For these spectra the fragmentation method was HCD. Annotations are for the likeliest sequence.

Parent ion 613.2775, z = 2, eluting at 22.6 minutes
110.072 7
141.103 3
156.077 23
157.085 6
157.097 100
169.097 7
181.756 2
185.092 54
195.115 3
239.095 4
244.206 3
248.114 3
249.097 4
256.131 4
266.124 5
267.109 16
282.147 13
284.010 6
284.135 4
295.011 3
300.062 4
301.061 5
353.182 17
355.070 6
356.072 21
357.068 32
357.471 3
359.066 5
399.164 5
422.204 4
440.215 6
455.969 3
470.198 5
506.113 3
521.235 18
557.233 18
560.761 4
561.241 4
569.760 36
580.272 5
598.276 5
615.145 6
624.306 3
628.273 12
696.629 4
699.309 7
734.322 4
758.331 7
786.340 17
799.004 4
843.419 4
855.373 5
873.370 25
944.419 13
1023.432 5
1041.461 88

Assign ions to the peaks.
156.077 → y1
284.135 → y2
399.164 → y3
470.198 → y4
557.233 → y5
628.273 → y6
699.309 → y7
786.340 → y8
873.370 → y9
944.419 → y10
1041.461 → y11
521.235 → y11++
569.760 → y12++
185.092 → b2
282.147 → b3
353.182 → b4
440.215 → b5
598.276 → b7
266.124 → y2-H2O
267.109 → y2-NH3
560.761 → y12-H2O++
561.241 → y12-NH3++
422.204 → b5-H2O
580.272 → b7-H2O
157.097 → a2
141.103 → int PA-CO
169.097 → int PA
195.115 → int PP
256.131 → int PAS
110.072 → Imm-H

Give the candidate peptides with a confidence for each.
1. SPPASSAASADQH (confidence 99%)

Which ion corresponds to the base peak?
That peak, m/z 157.097, is a2: the first 2 residues (SP), charge 1+, minus CO.